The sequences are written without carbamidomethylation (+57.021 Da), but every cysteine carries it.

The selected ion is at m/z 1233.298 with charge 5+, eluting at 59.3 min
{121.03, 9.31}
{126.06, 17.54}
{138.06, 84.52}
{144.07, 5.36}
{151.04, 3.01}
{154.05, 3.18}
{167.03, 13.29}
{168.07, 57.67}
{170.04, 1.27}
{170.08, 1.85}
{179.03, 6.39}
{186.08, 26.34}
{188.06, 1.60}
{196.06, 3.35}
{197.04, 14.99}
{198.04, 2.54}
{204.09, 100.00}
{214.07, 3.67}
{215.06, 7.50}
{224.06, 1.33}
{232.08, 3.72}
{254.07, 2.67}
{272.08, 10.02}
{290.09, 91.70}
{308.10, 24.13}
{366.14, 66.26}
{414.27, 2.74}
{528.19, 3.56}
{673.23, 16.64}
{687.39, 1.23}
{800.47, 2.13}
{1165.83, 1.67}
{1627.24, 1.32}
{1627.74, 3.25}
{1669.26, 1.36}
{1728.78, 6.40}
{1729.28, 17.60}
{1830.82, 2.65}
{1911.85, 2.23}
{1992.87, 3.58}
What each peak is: no assignments
Peptide call: no reliable match
Neutral mass: 6161.454 Da

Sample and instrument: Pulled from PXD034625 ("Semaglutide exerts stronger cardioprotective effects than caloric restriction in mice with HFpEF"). The specimen is from Mus musculus. Sample details: material: blood plasma. The protease used was trypsin. How were the ions fragmented? By HCD.